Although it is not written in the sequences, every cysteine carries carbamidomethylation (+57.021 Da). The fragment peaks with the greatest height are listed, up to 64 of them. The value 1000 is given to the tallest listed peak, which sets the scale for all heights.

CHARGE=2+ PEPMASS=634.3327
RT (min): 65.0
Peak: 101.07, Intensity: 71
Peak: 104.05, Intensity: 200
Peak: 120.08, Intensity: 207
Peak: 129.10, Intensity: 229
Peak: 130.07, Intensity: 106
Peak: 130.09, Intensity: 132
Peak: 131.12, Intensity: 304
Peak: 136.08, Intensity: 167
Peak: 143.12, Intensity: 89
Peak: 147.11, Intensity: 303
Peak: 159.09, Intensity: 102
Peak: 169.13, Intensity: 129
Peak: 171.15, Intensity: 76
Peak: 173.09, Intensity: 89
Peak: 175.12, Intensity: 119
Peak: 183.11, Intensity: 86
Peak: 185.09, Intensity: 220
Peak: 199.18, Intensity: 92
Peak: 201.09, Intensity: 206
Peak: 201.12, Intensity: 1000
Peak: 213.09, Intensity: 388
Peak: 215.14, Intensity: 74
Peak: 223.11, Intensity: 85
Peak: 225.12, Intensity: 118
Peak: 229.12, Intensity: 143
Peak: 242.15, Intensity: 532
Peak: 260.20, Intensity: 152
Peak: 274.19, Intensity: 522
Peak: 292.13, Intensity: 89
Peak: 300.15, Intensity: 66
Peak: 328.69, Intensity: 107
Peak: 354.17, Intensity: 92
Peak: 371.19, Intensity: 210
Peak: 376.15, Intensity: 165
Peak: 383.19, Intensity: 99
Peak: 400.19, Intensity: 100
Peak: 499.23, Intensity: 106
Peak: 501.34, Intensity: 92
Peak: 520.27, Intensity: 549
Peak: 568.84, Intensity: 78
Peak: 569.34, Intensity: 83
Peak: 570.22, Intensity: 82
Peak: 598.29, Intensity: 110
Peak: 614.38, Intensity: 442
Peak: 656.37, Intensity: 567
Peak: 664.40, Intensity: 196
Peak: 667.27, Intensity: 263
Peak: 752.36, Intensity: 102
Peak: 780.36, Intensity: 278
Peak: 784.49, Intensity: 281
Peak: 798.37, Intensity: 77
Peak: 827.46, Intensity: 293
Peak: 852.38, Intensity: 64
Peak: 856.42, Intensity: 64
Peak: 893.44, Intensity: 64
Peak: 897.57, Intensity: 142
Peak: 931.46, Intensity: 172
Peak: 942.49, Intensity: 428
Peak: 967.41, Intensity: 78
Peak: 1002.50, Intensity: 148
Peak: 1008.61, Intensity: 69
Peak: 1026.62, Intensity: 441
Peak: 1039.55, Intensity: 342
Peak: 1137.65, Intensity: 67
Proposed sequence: DLPDYYQIIK
P(correct): 0.99
Next best: none
PTMs: none; Chemical formula: C60H90N12O18; Monoisotopic mass: 1266.6496 Da; Precursor mass error: +1.0 ppm; Matched intensity: 39%; Backbone bonds with an ion: 7 of 9; Protein match: LOW QUALITY PROTEIN: transcription activator BRG1-like (LOC116300219, A0A6P8IE62); Position in protein: 1346-1355; Order not fixed by the main ion series: D1-L2, Q7-I8
Fragment annotation:
Peak: 101.07, Intensity: 71 "immonium Q"
Peak: 104.05, Intensity: 200 "?"
Peak: 120.08, Intensity: 207 "?"
Peak: 129.10, Intensity: 229 "y1-H2O"
Peak: 130.07, Intensity: 106 "?"
Peak: 130.09, Intensity: 132 "y1-NH3"
Peak: 131.12, Intensity: 304 "?"
Peak: 136.08, Intensity: 167 "immonium Y"
Peak: 143.12, Intensity: 89 "?"
Peak: 147.11, Intensity: 303 "y1"
Peak: 159.09, Intensity: 102 "?"
Peak: 169.13, Intensity: 129 "?"
Peak: 171.15, Intensity: 76 "?"
Peak: 173.09, Intensity: 89 "?"
Peak: 175.12, Intensity: 119 "?"
Peak: 183.11, Intensity: 86 "?"
Peak: 185.09, Intensity: 220 "?"
Peak: 199.18, Intensity: 92 "?"
Peak: 201.09, Intensity: 206 "?"
Peak: 201.12, Intensity: 1000 "a2"
Peak: 213.09, Intensity: 388 "?"
Peak: 215.14, Intensity: 74 "?"
Peak: 223.11, Intensity: 85 "?"
Peak: 225.12, Intensity: 118 "?"
Peak: 229.12, Intensity: 143 "b2"
Peak: 242.15, Intensity: 532 "?"
Peak: 260.20, Intensity: 152 "y2"
Peak: 274.19, Intensity: 522 "?"
Peak: 292.13, Intensity: 89 "?"
Peak: 300.15, Intensity: 66 "?"
Peak: 328.69, Intensity: 107 "?"
Peak: 354.17, Intensity: 92 "?"
Peak: 371.19, Intensity: 210 "?"
Peak: 376.15, Intensity: 165 "int. PDY"
Peak: 383.19, Intensity: 99 "?"
Peak: 400.19, Intensity: 100 "?"
Peak: 499.23, Intensity: 106 "?"
Peak: 501.34, Intensity: 92 "y4"
Peak: 520.27, Intensity: 549 "y8++"
Peak: 568.84, Intensity: 78 "?"
Peak: 569.34, Intensity: 83 "?"
Peak: 570.22, Intensity: 82 "int. DYYQ"
Peak: 598.29, Intensity: 110 "?"
Peak: 614.38, Intensity: 442 "?"
Peak: 656.37, Intensity: 567 "?"
Peak: 664.40, Intensity: 196 "y5"
Peak: 667.27, Intensity: 263 "int. PDYYQ"
Peak: 752.36, Intensity: 102 "?"
Peak: 780.36, Intensity: 278 "int. PDYYQI"
Peak: 784.49, Intensity: 281 "?"
Peak: 798.37, Intensity: 77 "?"
Peak: 827.46, Intensity: 293 "y6"
Peak: 852.38, Intensity: 64 "?"
Peak: 856.42, Intensity: 64 "?"
Peak: 893.44, Intensity: 64 "?"
Peak: 897.57, Intensity: 142 "?"
Peak: 931.46, Intensity: 172 "?"
Peak: 942.49, Intensity: 428 "y7"
Peak: 967.41, Intensity: 78 "?"
Peak: 1002.50, Intensity: 148 "?"
Peak: 1008.61, Intensity: 69 "?"
Peak: 1026.62, Intensity: 441 "?"
Peak: 1039.55, Intensity: 342 "y8"
Peak: 1137.65, Intensity: 67 "?"

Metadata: The sample analysed here came from Actinia fragacea. Sample details: material: nematocysts; extract: SDT buffer protein extract, trypsin digest. Proteolytic enzyme: trypsin. Instrument = Q Exactive HF.